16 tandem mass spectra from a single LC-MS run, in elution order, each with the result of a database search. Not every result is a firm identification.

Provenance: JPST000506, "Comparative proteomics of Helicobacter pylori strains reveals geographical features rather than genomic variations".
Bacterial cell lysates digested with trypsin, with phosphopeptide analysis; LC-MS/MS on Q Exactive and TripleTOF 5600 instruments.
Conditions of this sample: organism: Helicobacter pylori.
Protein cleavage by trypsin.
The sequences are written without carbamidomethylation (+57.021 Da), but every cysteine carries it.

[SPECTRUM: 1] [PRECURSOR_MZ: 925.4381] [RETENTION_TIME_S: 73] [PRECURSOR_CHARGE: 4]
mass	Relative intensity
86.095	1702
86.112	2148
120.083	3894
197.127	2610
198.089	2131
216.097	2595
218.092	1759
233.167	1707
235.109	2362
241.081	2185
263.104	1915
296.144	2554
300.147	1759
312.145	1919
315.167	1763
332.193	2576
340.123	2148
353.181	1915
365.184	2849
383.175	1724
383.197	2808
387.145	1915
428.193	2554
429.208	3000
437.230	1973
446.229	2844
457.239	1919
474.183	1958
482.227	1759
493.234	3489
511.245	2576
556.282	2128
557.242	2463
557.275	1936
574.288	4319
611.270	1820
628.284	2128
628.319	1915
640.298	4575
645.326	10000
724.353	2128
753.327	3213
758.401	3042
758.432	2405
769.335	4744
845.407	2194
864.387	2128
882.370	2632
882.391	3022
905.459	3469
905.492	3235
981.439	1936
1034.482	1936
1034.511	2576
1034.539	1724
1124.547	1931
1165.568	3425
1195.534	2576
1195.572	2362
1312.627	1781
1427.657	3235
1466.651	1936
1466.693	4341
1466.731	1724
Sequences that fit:
1. EDQLTGLKQAM[Oxidation]SQEEIQNIVDFMEFLAQNNAK, probability 0.90
Formula: C158H252N42O56S2
Calculated monoisotopic mass: 3697.7604 Da
Bond coverage: 10 of 31
Source protein: Cytotoxin associated protein A (cagA, C8YSB6)
Residues: 383-414
Taxon: Helicobacter pylori
Order taken from the database: E1-V20, N30-K32
Annotation: y3 +NAK (332.19), y4 +N (446.23), y5 +Q (574.29), y6 +A (645.33), y7 +L (758.40), y8 +F (905.49), y9 +E (1034.54), y10 +M (1165.57), y11 +F (1312.63), y12 +D (1427.66), y3-NH3 (315.17), y4-NH3 (429.21), y5-NH3 (557.28), internal SQEE (474.18), immonium L/I (86.10), immonium F (120.08)

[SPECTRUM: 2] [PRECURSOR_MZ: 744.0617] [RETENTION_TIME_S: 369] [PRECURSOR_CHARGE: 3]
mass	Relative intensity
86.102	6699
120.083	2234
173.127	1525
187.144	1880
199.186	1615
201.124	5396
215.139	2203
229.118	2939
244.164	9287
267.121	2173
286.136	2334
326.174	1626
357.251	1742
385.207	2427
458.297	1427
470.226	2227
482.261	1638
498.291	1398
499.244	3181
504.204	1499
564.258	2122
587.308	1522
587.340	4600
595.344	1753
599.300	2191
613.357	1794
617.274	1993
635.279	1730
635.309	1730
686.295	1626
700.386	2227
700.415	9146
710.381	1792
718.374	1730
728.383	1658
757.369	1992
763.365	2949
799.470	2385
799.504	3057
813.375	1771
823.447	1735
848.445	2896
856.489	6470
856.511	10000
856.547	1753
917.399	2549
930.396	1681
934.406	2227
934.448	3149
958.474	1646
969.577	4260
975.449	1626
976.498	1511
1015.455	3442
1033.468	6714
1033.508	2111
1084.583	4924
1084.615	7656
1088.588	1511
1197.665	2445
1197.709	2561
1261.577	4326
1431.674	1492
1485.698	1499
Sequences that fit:
1. LSFTDAQGNVIDLGVIETIPK, probability 0.99
Formula: C100H164N24O33
Calculated monoisotopic mass: 2229.1893 Da
Bond coverage: 13 of 20
Order taken from the database: L1-S2, F3-D5, G8-V10, D12-L13, P20-K21
Annotation: y2 +PK (244.16), y3 +I (357.25), y4 +T (458.30), y5 +E (587.34), y6 +I (700.42), y7 +V (799.50), y8 +G (856.51), y10 +DL (1084.62), y11 +I (1197.71), b2 +LS (201.12), b5 +FTD (564.26), b6 +A (635.31), b7 +Q (763.37), b10 +GNV (1033.51), b9-NH3 (917.40), a2 (173.13), internal DLGV (385.21), immonium F (120.08)

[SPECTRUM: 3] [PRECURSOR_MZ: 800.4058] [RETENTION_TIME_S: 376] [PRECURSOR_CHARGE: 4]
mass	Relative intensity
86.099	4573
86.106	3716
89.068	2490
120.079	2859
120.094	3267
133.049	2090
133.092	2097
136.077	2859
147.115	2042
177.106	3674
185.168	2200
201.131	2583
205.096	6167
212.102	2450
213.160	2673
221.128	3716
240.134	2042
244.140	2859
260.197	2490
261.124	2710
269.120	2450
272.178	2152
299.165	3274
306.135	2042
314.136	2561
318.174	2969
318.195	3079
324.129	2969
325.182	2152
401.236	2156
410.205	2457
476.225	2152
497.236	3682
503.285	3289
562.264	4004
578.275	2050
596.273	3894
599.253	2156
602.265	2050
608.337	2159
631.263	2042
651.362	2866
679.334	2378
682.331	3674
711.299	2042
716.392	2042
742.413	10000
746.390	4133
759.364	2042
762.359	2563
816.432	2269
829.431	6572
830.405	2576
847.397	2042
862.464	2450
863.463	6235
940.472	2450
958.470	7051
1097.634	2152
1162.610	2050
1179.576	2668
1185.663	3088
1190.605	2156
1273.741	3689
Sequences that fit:
1. GFLVTFGINIEKPNTEFGYIESPNGLDVK, probability 0.90
Formula: C148H224N34O45
Calculated monoisotopic mass: 3197.6285 Da
Bond coverage: 7 of 28
Order taken from the database: G1-F2, L3-K12, P13-T15, E16-I20, P23-V28
Annotation: y1 +K (147.12), y7 (742.41), y8 +S (829.43), y9 +E (958.47), y17^2 (940.47), b2 +GF (205.10), b15^2 (816.43), b12-H2O^2 (651.36), internal ESP (314.14), internal PNGLD (497.24), immonium L/I (86.10), immonium F (120.08), immonium Y (136.08)

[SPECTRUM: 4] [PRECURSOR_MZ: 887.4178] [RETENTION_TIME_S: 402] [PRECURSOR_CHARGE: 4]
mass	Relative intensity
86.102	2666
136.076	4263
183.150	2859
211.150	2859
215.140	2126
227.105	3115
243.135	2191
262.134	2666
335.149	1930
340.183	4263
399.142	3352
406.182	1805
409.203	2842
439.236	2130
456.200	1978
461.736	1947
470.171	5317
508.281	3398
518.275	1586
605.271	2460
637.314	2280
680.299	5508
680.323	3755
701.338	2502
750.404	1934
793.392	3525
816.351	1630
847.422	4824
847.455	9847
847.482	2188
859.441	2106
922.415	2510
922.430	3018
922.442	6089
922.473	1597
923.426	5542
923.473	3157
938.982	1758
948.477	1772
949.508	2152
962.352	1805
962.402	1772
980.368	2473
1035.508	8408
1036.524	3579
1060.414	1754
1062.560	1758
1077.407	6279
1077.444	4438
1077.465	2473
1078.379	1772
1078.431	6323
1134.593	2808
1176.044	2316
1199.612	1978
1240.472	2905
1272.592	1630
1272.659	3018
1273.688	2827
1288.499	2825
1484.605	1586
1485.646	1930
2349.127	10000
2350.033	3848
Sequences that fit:
1. M[Oxidation]HNAPILELYPEMDGRFEDPNLTPLEVFDK, probability 0.90
Formula: C159H240N38O50S2
Calculated monoisotopic mass: 3545.6847 Da
Bond coverage: 13 of 29
Order taken from the database: M1-N3, A4-I6, P11-D14, G15-D19, P20-T23, F28-K30
Annotation: y3 +FDK (409.20), y4 +V (508.28), y5 +E (637.31), y6 +L (750.40), y7 +P (847.46), y11 (1272.66), y16^2 (938.98), y20 (2349.13), b3 +M[Oxidation]HN (399.14), b6 +API (680.32), b7 +L (793.39), b8 +E (922.44), b9^2 +L (518.28), b4-CH4SO (406.18), b10-CH4SO (1134.59), immonium Y (136.08)

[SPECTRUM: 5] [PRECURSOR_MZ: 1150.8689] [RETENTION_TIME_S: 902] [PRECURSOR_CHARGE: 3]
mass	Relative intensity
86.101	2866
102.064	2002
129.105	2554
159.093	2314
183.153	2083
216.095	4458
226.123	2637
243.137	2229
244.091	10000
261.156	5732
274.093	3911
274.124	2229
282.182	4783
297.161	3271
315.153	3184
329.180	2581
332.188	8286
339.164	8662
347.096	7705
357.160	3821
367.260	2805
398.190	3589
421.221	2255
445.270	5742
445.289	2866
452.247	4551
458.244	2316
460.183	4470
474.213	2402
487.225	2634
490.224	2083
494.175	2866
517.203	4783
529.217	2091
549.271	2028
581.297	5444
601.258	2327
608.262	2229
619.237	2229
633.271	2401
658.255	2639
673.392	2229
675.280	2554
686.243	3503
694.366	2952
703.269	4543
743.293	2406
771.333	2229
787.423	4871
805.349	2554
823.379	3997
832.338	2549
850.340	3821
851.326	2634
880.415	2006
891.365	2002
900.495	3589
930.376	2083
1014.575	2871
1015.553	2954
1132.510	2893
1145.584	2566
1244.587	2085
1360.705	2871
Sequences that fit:
1. GELCDEFPLAIWQTGSGTQTNMNLNEVIANK, probability 0.90
Formula: C148H232N40O51S2
Calculated monoisotopic mass: 3449.6232 Da
Bond coverage: 11 of 30
Source protein: Fumarate hydratase class II (fumC, A0A518YDL0)
Residues: 82-112
Taxon: Helicobacter pylori
Order taken from the database: G1-C4, D5-F7, P8-A10, I11-Q19, T20-N21, N23-L24, E26-V27, N30-K31
Annotation: y2 +NK (261.16), y3 +A (332.19), y4 +I (445.27), y6 +EV (673.39), y7 +N (787.42), y9 +NL (1014.58), y10 +M (1145.58), y12 +TN (1360.71), b4 (460.18), b7 +DEF (851.33), b10 +PLA (1132.51), b6-H2O (686.24), b8-H2O (930.38), internal PLA (282.18), immonium W (159.09)

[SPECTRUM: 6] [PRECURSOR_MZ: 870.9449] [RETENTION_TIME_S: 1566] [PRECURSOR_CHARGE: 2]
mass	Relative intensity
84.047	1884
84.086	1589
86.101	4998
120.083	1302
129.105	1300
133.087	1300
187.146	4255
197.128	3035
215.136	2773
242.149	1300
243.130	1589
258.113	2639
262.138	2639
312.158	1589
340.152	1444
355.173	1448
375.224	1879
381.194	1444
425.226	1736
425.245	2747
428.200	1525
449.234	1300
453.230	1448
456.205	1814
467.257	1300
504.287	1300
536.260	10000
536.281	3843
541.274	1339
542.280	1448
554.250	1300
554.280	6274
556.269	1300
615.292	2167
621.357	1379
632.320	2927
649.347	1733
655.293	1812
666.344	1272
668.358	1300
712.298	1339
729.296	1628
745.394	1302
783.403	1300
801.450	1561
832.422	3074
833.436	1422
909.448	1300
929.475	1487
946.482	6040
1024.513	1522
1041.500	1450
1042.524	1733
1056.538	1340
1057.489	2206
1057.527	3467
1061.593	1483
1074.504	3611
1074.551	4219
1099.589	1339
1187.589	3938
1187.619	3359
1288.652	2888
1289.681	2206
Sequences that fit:
1. [Gln->pyro-Glu]-QDLLTLQNSLQELDK, probability 0.99
Formula: C75H125N19O28
Calculated monoisotopic mass: 1739.8941 Da
Bond coverage: 10 of 14
Order taken from the database: Q1-L3, Q11-E12, D14-K15
Annotation: y2 +DK (262.14), y3 +L (375.22), y5 +QE (632.32), y6 +L (745.39), y7 +S (832.42), y8 +N (946.48), y9 +Q (1074.55), y10 +L (1187.62), y11 +T (1288.65), b3 +[Gln->pyro-Glu]-QDL (340.15), b4 +L (453.23), b5 +T (554.28), b8 +LQN (909.45), y5-NH3 (615.29), y9-H2O (1056.54), y9-NH3 (1057.53), b5-H2O (536.28), b6-H2O (649.35), a3 (312.16)

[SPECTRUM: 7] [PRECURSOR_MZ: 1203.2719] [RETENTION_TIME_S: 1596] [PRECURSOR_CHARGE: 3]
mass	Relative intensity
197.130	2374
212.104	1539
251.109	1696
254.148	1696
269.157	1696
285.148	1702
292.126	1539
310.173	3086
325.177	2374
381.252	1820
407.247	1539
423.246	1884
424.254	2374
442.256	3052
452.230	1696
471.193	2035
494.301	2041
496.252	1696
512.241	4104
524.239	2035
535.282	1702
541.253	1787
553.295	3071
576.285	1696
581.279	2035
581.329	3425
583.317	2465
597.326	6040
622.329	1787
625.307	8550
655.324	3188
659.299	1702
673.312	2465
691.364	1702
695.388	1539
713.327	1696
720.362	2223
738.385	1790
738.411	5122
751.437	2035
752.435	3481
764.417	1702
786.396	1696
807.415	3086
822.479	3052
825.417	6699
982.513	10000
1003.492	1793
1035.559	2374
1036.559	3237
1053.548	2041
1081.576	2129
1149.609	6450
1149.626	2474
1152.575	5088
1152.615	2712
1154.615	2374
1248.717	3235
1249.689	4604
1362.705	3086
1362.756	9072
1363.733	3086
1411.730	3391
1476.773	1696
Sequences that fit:
1. AEIMDLLSPIGDVYQAGTLSGNPLAVCAGLSALYK, probability 0.90
Formula: C160H259N39O51S2
Calculated monoisotopic mass: 3606.8314 Da
Bond coverage: 12 of 34
Source protein: Glutamate-1-semialdehyde 2,1-aminomutase (hemL, A0A4Y4XLU5)
Residues: 280-314
Taxon: Helicobacter pylori
Order taken from the database: A1-L6, S8-G21, P23-L24, G29-L30, A32-L33, Y34-K35
Annotation: y2 +YK (310.17), y4 +AL (494.30), y5 +S (581.33), y7 +GL (751.44), y8 +A (822.48), y9 +C (982.51), y10 +V (1081.58), y11 +A (1152.62), y13 +PL (1362.76), y14 +N (1476.77), y28^2 (1411.73), b6 (673.31), b7 +L (786.40), b6-H2O (655.32), internal PLAV (381.25)

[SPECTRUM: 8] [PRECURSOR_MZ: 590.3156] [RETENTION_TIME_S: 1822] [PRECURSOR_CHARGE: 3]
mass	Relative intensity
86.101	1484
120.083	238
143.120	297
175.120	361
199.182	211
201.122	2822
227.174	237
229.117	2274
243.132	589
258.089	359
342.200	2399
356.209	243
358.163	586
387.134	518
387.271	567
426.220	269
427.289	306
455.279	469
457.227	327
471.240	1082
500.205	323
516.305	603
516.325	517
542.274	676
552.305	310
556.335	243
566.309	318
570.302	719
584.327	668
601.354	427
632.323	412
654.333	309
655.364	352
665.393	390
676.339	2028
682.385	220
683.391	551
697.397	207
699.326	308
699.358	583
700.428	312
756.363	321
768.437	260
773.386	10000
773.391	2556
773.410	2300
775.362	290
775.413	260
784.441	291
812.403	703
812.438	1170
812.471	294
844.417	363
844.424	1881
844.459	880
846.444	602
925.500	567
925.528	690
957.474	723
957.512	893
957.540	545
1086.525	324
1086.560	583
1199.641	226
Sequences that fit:
1. DLLLDIEIAPCEIVR, probability 0.99
Formula: C78H133N19O25S
Calculated monoisotopic mass: 1767.9441 Da
Bond coverage: 12 of 14
Source protein: Pantothenate synthetase (panC, P56061)
Residues: 163-177
Taxon: Helicobacter pylori
Order taken from the database: D1-L2, I13-V14
Annotation: y1 +R (175.12), y3 +IV (387.27), y4 +E (516.31), y5 +C (676.34), y6 +P (773.39), y7 +A (844.42), y8 +I (957.51), y9 +E (1086.56), y10 +I (1199.64), b2 +DL (229.12), b3 +L (342.20), b4 +L (455.28), b5 +D (570.30), b6 +I (683.39), b7 +E (812.44), b8 +I (925.53), y6-NH3 (756.36), b5-H2O (552.31), b6-H2O (665.39), a2 (201.12), a4 (427.29), a7 (784.44), precursor-H2O^3 (584.33), internal LL (227.17), internal IE (243.13), internal PC (258.09), internal LDIE (471.24)

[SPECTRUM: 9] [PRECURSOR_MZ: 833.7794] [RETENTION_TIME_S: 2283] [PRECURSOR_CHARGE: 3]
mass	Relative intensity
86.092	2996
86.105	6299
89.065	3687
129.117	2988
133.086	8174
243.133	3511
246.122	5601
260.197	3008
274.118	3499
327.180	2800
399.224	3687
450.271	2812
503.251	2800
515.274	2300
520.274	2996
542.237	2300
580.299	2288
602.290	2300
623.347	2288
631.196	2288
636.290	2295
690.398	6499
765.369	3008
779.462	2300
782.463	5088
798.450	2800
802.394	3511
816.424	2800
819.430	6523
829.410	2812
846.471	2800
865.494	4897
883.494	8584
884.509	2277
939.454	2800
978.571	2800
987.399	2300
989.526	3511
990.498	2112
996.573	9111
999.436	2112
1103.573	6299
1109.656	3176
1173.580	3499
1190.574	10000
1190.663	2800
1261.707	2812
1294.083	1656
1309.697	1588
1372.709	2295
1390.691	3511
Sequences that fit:
1. CLKPLGITLLEASNGLEGLEMLK, probability 0.99
Formula: C110H191N27O34S2
Calculated monoisotopic mass: 2498.3488 Da
Bond coverage: 11 of 22
Order taken from the database: C1-L2, K3-I7, E11-S13, G15-L16, G18-L19, E20-M21, L22-K23
Annotation: y2 +LK (260.20), y4 +EM (520.27), y6 +GL (690.40), y7 +E (819.43), y9 +GL (989.53), y10 +N (1103.57), y13 +EAS (1390.69), b2 +CL (274.12), b7 (782.46), b8 +T (883.49), b9 +L (996.57), b10 +L (1109.66), y4-NH3 (503.25), y7-NH3 (802.39), y11-NH3 (1173.58), b8-H2O (865.49), b9-H2O (978.57), a2 (246.12), internal LE (243.13)

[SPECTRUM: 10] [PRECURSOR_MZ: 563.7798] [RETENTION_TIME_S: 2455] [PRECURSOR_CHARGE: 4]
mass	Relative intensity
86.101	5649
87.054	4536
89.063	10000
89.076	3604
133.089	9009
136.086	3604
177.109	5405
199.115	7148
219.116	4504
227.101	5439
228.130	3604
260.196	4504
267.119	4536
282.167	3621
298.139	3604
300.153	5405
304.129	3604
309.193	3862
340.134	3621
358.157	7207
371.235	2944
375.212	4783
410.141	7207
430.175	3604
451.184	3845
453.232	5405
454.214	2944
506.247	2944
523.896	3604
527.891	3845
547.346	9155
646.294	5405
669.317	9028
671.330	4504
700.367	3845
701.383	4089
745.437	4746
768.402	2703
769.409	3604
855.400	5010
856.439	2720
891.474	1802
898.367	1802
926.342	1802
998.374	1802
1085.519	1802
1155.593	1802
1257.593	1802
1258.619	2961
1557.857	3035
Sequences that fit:
1. EDIIAQVPEATMVSVYMDLK, probability 0.90
Formula: C99H162N22O33S2
Calculated monoisotopic mass: 2251.1116 Da
Bond coverage: 7 of 19
Source protein: RNA polymerase sigma factor RpoD (rpoD, P55993)
Residues: 376-395
Taxon: Helicobacter pylori
Order taken from the database: E1-I3, I4-V7, P8-E9, A10-T11, M12-S14, Y16-D18, L19-K20
Annotation: y2 +LK (260.20), y5 +YMD (669.32), y6 +V (768.40), y9 +MVS (1085.52), y11 +AT (1257.59), b3 +EDI (358.16), b7 (769.41), b4-H2O (453.23)

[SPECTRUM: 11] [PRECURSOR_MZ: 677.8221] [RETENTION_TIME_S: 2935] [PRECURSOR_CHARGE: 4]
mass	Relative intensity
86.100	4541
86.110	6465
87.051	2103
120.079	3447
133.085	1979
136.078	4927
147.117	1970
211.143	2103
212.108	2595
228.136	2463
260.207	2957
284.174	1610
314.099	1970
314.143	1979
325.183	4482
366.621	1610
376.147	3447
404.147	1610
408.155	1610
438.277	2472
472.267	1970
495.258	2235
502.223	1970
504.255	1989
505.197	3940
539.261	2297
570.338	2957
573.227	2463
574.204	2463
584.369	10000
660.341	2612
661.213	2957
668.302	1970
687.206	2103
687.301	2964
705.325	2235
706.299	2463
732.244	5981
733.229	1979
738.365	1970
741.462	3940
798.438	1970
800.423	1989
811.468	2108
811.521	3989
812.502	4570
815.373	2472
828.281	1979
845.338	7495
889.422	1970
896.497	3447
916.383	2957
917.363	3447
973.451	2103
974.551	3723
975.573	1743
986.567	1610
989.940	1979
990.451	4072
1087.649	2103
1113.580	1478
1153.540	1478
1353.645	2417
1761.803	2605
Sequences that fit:
1. CPNCEAIAPYDESLLYNLPDLLK, probability 0.60
2. other, probability 0.40
Annotation: y1 +K (147.12), y7 (812.50), y8 +Y (975.57), b5 (661.21), b6 +A (732.24), b7 +I (845.34), b8 +A (916.38), y5-H2O^2 (284.17), immonium L/I (86.10), immonium Y (136.08)

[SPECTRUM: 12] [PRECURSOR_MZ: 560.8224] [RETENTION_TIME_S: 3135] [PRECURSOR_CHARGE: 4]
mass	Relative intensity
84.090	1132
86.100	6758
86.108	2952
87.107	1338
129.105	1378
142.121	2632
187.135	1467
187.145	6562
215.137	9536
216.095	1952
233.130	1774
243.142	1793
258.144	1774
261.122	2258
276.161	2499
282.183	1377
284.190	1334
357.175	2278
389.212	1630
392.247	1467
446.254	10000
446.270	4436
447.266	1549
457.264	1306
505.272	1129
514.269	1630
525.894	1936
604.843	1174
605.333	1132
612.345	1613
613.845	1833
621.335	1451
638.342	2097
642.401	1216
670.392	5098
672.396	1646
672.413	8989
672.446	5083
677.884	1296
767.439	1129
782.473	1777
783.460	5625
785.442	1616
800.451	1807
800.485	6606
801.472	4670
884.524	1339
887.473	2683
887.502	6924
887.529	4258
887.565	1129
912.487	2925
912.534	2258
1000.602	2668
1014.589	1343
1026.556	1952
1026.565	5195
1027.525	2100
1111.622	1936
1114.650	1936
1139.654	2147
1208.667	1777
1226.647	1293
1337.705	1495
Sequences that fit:
1. ITPYKPAILENLSQLLGLEK, probability 0.90
Formula: C104H174N24O30
Calculated monoisotopic mass: 2239.2828 Da
Bond coverage: 8 of 19
Source protein: Bifunctional enzyme IspD/IspF (ispDF, O25664)
Residues: 351-370
Taxon: Helicobacter pylori
Order taken from the database: I1-T2, P3-I8, L9-E10, Q14-L16, G17-L18, E19-K20
Annotation: y2 +EK (276.16), y4 +GL (446.25), y7 +QLL (800.49), y8 +S (887.53), y9 +L (1000.60), y10 +N (1114.65), b2 +IT (215.14), b8 (884.52), y2-H2O (258.14), y7-H2O (782.47), y7-NH3 (783.46), y11-NH3 (1226.65), y11-NH3^2 (613.85), b11-NH3^2 (612.35), a2 (187.15), internal PAI (282.18), internal LEN (357.18), internal PYKPAI (670.39)

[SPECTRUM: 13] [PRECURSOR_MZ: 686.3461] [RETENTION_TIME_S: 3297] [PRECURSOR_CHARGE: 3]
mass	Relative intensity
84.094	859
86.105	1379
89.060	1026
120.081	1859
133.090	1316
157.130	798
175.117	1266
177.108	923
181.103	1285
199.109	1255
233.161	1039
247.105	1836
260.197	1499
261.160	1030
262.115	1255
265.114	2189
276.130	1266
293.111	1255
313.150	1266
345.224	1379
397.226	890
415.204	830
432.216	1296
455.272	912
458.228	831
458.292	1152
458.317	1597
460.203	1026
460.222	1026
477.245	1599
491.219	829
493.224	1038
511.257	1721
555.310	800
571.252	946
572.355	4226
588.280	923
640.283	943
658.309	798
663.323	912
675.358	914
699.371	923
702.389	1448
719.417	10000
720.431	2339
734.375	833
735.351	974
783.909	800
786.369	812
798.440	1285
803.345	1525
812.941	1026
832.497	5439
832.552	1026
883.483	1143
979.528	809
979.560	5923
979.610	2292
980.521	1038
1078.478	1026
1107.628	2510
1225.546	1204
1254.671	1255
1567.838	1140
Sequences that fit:
1. EYPTPTNFQFLFNLGLR, probability 0.99
Formula: C98H141N23O26
Calculated monoisotopic mass: 2056.0418 Da
Bond coverage: 11 of 16
Order taken from the database: E1-Y2, P3-T4, P5-N7, G15-L16
Annotation: y1 +R (175.12), y3 +GL (345.22), y4 +L (458.32), y5 +N (572.36), y6 +F (719.42), y7 +L (832.50), y8 +F (979.56), y9 +Q (1107.63), y10 +F (1254.67), y13^2 +PTN (783.91), b2 +EY (293.11), b4 +PT (491.22), b7 +PTN (803.35), b9 +FQ (1078.48), b10 +F (1225.55), y6-NH3 (702.39), a2 (265.11), internal PT (199.11), internal FL (261.16), internal NF (262.12), internal PTN (313.15), immonium F (120.08)

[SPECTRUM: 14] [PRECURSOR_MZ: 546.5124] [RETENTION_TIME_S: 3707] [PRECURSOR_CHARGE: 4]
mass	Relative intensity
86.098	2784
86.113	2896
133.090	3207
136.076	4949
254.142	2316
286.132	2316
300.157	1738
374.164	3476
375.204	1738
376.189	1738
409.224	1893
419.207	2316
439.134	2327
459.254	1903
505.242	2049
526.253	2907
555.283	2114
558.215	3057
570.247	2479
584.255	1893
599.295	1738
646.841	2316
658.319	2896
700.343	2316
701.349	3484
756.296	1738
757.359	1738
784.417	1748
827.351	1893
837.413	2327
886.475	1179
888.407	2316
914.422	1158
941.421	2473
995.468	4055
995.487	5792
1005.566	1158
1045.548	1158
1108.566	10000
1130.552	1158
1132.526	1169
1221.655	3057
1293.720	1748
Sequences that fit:
1. YCDFLGAILPFEVGYYQK, probability 0.90
Formula: C105H147N21O28S
Calculated monoisotopic mass: 2182.0445 Da
Bond coverage: 5 of 17
Source protein: Lipid-A-disaccharide synthase (lpxB, O25537)
Residues: 125-142
Taxon: Helicobacter pylori
Order taken from the database: Y1-D3, F4-G6, P10-V13, G14-K18
Annotation: y5 (658.32), y9 (1130.55), b3 +YCD (439.13), b6 +FLG (756.30), b7 +A (827.35), immonium L/I (86.10), immonium Y (136.08)

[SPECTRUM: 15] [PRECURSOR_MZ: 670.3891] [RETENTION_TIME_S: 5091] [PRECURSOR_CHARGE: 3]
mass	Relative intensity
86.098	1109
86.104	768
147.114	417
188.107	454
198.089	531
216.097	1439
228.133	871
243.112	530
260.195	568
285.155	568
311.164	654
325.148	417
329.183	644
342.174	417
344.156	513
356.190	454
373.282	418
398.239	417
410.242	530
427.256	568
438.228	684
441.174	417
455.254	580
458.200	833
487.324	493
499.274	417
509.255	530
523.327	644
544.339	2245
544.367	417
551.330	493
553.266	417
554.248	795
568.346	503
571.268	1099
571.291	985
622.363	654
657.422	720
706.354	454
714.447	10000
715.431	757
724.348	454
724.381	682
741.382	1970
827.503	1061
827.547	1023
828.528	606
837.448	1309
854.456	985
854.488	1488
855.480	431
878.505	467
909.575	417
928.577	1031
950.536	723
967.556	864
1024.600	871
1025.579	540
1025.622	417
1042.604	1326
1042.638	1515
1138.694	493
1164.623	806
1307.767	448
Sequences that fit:
1. SQQNILGIINTIGLGNILK, probability 0.99
Formula: C89H157N25O27
Calculated monoisotopic mass: 2008.1681 Da
Bond coverage: 16 of 18
Order taken from the database: S1-Q2, L6-G7
Annotation: y1 +K (147.11), y2 +L (260.20), y3 +I (373.28), y4 +N (487.32), y5 +G (544.34), y6 +L (657.42), y7 +G (714.45), y8 +I (827.55), y9 +T (928.58), y10 +N (1042.64), b2 +SQ (216.10), b3 +Q (344.16), b4 +N (458.20), b5 +I (571.29), b7 +LG (741.38), b8 +I (854.49), b9 +I (967.56), y10-H2O (1024.60), y10-NH3 (1025.58), y11-NH3 (1138.69), b2-H2O (198.09), b4-NH3 (441.17), b5-H2O (553.27), b5-NH3 (554.25), b7-NH3 (724.35), b8-NH3 (837.45), b9-NH3 (950.54), b11-H2O (1164.62), internal NI (228.13), internal LGN (285.16), internal INT (329.18), internal GLGN (342.17), internal QNI (356.19), internal NILG (398.24), immonium L/I (86.10)

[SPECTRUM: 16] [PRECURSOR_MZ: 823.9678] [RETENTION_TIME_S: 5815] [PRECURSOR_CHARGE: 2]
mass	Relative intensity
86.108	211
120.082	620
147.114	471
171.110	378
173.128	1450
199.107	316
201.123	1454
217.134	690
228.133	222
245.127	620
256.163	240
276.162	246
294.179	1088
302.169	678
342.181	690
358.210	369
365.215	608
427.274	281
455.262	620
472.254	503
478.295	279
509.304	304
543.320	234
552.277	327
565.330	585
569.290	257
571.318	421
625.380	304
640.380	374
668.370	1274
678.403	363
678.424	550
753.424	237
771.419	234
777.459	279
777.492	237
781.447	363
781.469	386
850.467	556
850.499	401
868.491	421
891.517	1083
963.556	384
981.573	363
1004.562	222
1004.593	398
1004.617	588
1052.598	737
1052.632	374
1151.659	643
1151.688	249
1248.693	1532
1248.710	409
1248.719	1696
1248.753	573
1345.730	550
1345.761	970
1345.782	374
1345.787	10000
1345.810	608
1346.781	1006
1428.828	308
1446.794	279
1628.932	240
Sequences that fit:
1. SLTPPFLNVLSLAFK, probability 0.99
Formula: C80H127N17O20
Calculated monoisotopic mass: 1645.9443 Da
Bond coverage: 13 of 14
Order taken from the database: S1-L2
Annotation: y1 +K (147.11), y2 +F (294.18), y3 +A (365.22), y4 +L (478.30), y5 +S (565.33), y6 +L (678.42), y7 +V (777.49), y8 +N (891.52), y9 +L (1004.62), y10 +F (1151.69), y11 +P (1248.72), y12 +P (1345.79), b2 +SL (201.12), b3 +T (302.17), y13-H2O (1428.83), b11-H2O (1151.66), a2 (173.13), internal TP-CO (171.11), internal TP (199.11), internal PF-CO (217.13), internal LN (228.13), internal PF (245.13), internal PPF (342.18), internal PFL (358.21), internal PPFL (455.26), internal PFLN (472.25), internal PFLNV (571.32), internal PPFLNV (668.37), immonium F (120.08), y12 isotope (1346.78)